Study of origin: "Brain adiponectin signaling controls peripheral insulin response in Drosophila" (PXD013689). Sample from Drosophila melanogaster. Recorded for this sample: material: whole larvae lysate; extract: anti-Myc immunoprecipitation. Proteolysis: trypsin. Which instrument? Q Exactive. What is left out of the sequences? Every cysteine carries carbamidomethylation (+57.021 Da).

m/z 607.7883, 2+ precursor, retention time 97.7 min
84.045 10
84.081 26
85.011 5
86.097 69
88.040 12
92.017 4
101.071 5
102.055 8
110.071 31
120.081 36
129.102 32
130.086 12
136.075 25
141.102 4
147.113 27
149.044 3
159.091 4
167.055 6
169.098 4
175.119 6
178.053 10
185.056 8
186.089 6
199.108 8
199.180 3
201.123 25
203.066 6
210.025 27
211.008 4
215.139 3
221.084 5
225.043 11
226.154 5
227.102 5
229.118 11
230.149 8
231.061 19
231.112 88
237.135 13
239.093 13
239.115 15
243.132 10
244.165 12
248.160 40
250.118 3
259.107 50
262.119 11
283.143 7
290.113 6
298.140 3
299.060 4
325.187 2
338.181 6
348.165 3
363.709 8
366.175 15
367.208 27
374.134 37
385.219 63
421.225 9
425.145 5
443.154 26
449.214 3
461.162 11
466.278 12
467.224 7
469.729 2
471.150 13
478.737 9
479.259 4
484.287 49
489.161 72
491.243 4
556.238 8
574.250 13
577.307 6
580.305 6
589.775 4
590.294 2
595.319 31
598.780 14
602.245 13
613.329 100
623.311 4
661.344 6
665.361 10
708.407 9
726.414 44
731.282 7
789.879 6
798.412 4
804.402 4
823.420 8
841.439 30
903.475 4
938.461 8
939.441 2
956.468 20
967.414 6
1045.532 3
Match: (pyro)-QFDDLEVHTK
Confidence in the match: 99%
Theoretical neutral mass: 1213.5615 Da | Mass error: +0.4 ppm | Matched intensity: 78% | Measured neutral mass: 1213.562 Da | Stretches of unproven order: Q1-F2
Matched peaks: 613.329 (y(5)), 231.112 (a(2)), 489.161 (b(4)), 86.097 (immonium L/I), 385.219 (y(3)), 259.107 (b(2)), 484.287 (y(4)), 726.414 (y(6)), 248.160 (y(2)), 374.134 (b(3)), 120.081 (immonium F), 129.102 (y(1)-H2O), 110.071 (immonium H), 595.319 (y(5)-H2O), 841.439 (y(7)), 367.208 (y(3)-H2O), 147.113 (y(1)), 84.081 (immonium K-NH3), 201.123 (int(DL-CO)), 956.468 (y(8)), 231.061 (int(DD)), 239.115 (int(HT)), 366.175 (int(EVH)), 598.780 (prec-H2O²⁺), 602.245 (b(5)), 237.135 (int(VH)), 574.250 (a(5)), 471.150 (b(4)-H2O), 130.086 (y(1)-NH3), 88.040 (immonium D), 466.278 (y(4)-H2O), 229.118 (int(DL)), 84.045 (a(1)), 243.132 (int(LE)), 421.225 (y(7)²⁺), 478.737 (y(8)²⁺), 708.407 (y(6)-H2O), 102.055 (immonium E), 230.149 (y(2)-H2O), 938.461 (y(8)-H2O), 363.709 (y(6)²⁺), 731.282 (b(6)), 467.224 (int(EVHT)), 338.181 (int(VHT)), 967.414 (b(8)), 203.066 (int(DD-CO)), 101.071 (immonium Q), 479.259 (int(LEVH)), 215.139 (int(LE-CO)), 348.165 (int(EVH-H2O)), 469.729 (y(8)-H2O²⁺), 939.441 (y(8)-NH3)